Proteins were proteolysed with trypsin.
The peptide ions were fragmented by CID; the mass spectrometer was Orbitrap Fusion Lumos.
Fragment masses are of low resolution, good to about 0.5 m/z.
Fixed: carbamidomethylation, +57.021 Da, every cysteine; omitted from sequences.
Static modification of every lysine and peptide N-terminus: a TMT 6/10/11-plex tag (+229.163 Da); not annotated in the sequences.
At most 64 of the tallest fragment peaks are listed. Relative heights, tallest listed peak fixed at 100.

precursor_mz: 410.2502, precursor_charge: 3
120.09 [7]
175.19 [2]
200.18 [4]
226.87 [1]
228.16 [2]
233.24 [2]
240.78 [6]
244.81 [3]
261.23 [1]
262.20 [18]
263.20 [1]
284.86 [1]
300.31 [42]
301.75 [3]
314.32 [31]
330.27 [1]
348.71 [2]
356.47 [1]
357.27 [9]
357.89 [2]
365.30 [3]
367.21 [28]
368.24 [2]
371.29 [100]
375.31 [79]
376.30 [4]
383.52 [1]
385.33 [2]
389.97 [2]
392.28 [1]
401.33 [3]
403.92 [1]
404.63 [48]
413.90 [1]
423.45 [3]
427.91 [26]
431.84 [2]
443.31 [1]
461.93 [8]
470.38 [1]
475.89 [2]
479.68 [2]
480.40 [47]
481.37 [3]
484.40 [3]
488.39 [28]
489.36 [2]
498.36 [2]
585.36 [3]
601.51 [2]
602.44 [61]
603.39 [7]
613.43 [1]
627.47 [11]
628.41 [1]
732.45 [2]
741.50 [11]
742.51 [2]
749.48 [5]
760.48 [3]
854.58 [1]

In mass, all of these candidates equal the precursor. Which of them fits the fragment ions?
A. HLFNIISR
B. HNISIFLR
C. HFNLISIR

Answer: A
b and y ions matched: 19 for A, 5 for B and 14 for C.

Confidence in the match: very high, 99%
Assignments:
immonium F: 120.09
b2²⁺: 240.78
y4²⁺: 244.81
y2: 262.20
y5²⁺: 301.75
b3²⁺: 314.32
y3-H2O: 357.27
b1: 367.21
b1 isotope: 368.24
b4²⁺: 371.29
y3: 375.31
y3 isotope: 376.30
parent-H2O³⁺: 404.63
b5²⁺: 427.91
y7²⁺: 431.84
b2: 480.40
b2 isotope: 481.37
b6²⁺: 484.40
y4: 488.39
y4 isotope: 489.36
y5-NH3: 585.36
y5: 602.44
y5 isotope: 603.39
b3: 627.47
b3 isotope: 628.41
y6-NH3: 732.45
b4: 741.50
b4 isotope: 742.51
y6: 749.48
b5: 854.58